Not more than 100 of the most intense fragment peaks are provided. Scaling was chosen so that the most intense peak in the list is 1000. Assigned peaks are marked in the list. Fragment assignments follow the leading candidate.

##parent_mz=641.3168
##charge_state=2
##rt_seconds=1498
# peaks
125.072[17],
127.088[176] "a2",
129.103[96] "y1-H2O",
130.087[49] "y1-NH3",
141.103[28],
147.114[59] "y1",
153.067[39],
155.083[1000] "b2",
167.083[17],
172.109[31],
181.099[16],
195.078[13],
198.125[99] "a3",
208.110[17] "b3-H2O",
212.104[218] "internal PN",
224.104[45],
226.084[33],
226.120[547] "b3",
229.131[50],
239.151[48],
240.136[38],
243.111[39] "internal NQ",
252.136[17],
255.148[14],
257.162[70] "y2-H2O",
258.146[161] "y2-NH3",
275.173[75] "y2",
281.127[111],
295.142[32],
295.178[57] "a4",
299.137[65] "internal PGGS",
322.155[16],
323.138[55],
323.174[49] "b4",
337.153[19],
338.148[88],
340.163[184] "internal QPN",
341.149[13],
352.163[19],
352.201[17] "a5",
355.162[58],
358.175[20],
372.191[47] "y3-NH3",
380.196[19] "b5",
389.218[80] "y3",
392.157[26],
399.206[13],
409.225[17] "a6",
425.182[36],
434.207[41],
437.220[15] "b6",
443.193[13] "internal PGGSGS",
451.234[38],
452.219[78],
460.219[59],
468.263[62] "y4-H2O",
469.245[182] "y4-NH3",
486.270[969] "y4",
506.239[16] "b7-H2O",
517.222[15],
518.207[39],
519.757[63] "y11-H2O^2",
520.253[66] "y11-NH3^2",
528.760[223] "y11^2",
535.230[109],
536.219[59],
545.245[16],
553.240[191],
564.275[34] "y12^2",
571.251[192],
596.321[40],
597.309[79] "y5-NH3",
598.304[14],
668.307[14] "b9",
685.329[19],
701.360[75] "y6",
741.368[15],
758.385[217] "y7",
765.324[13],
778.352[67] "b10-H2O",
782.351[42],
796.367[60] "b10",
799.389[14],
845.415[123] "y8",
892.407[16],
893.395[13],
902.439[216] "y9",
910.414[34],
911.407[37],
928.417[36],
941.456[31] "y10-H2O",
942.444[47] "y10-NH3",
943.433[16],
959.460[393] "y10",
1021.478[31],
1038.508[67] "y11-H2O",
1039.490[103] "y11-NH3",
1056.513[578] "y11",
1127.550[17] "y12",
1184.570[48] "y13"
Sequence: PGAPGGSGSQPNQK
How sure: confident
Molecular formula: C52H84N18O20 | Protein match: Zyxin (ZYX, Q15942) | Residues: 282-295 | Species: Homo sapiens | Neutral mass: 1280.619 Da

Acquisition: Sample species: Homo sapiens. Fragmentation type: HCD.